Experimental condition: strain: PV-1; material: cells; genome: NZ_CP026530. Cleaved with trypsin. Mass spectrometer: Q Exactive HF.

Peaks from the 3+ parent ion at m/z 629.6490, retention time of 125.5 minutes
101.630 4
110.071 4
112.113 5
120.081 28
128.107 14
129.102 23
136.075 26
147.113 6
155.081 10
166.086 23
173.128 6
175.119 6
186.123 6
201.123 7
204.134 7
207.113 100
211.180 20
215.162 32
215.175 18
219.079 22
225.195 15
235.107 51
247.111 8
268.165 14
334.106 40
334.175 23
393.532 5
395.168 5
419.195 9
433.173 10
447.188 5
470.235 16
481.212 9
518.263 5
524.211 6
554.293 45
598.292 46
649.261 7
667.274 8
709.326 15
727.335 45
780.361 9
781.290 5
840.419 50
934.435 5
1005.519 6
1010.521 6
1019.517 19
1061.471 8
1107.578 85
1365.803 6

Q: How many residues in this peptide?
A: Residues: 18.

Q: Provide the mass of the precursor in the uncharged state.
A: The neutral mass is 1885.925 Da, from (m/z − 1.00728) × 3.

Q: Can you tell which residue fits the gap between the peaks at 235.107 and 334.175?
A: The two peaks differ by 99.068; this matches valine (V), residue mass 99.068.

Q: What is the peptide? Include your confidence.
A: SFVM[Oxidation]ADIPGIIEGAHEGK (99%)

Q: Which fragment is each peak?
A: 207.11 a2 | 1107.58 y11 | 235.11 b2 | 840.42 y8 | 598.29 y6 | 727.34 y7 | 554.29 y11^2 | 334.11 internal-M[Oxidation]AD | 120.08 F immonium | 129.10 y1-H2O | 334.18 b3 | 219.08 internal-M[Oxidation]A | 470.24 y4 | 709.33 y7-H2O | 268.17 internal-IPG | 433.17 internal-VM[Oxidation]AD | 155.08 internal-PG | 780.36 b7 | 481.21 b4 | 667.27 b6 | 247.11 internal-VM[Oxidation] | 204.13 y2 | 649.26 b6-H2O | 1010.52 y10 | 147.11 y1 | 186.12 y2-H2O | 447.19 internal-M[Oxidation]ADI | 934.44 b9 | 395.17 internal-EGAH | 110.07 H immonium

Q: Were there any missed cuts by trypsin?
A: Count: 0.

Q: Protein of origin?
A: GTPase Obg (obg, B9L605, Nautilia profundicola), residues 207 to 224.

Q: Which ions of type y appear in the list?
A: y1, y2, y4, y6, y7, y8, y10 and y11.